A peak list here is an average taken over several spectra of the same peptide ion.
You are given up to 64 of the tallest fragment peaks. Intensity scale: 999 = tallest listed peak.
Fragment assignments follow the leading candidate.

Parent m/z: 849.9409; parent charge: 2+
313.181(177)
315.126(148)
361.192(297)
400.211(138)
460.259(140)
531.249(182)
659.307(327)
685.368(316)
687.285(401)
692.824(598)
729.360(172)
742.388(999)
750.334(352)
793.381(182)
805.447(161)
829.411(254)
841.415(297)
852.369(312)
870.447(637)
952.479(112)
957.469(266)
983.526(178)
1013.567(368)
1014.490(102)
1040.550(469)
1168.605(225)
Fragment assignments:
361.192: y2 +WR
460.259: y3 +V
685.368: y5 +PQ
742.388: y6 +G
870.447: y7 +Q
983.526: y8 +L
1040.550: y9 +G
1168.605: y10 +Q
729.360: y13^2+ +ASM
793.381: y14^2+ +Q
313.181: b3 +LQA
400.211: b4 +S
531.249: b5 +M
659.307: b6 +Q
829.411: b8 +GL
957.469: b9 +Q
1014.490: b10 +G
841.415: precursor-17^2+
Top hit: LQASMQGLQGPQVWR
Probability correct: 99%
PTMs: none
Intensity explained: 69%
Residues the ladder does not order: P11-Q12, W14-R15

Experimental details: The sample originates from Zea mays. For these spectra the fragmentation method was CID.